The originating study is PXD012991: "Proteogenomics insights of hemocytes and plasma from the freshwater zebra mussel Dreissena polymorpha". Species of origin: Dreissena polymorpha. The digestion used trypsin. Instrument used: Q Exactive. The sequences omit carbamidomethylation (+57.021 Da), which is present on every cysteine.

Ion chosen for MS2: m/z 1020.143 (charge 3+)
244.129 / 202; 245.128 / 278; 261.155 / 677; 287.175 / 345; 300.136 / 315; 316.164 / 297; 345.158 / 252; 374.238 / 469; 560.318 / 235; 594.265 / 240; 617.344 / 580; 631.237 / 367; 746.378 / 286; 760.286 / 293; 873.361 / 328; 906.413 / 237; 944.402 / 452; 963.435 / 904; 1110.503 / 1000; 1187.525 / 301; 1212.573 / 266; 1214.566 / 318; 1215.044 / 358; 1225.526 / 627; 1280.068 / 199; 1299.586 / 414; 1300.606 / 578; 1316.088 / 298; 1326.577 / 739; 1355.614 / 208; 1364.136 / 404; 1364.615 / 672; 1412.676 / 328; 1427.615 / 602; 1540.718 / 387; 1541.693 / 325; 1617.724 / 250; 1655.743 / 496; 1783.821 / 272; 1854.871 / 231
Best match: LAFPAMSEDELAKDLTTDFGCEGWLNK
Confidence: firm, 99%
Theoretical neutral mass: 3057.4100 Da
Explained intensity: 67%
Bond coverage: 18 of 26
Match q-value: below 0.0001
Protein: Uncharacterized protein (DPMN_026635, A0A9D4LRI0)
Location: 235-261
Taxon: Dreissena polymorpha
Precursor neutral mass: 3057.407 Da
Assigned peaks:
| m/z | ion |
|---|---|
| 244.129 | y2-NH3 |
| 245.128 | internal-FP |
| 261.155 | y2 |
| 300.136 | internal-PAM |
| 316.164 | internal-AFP |
| 374.238 | y3 |
| 560.318 | y4 |
| 617.344 | y5 |
| 631.237 | internal-PAMSED |
| 746.378 | y6 |
| 906.413 | y7 |
| 944.402 | b9-H2O |
| 963.435 | y8 |
| 1110.503 | y9 |
| 1214.566 | y21(2+) |
| 1225.526 | y10 |
| 1280.068 | y22(2+) |
| 1326.577 | y11 |
| 1355.614 | y24-NH3(2+) |
| 1364.136 | y24(2+) |
| 1427.615 | y12 |
| 1540.718 | y13 |
| 1655.743 | y14 |
| 1783.821 | y15 |
| 1854.871 | y16 |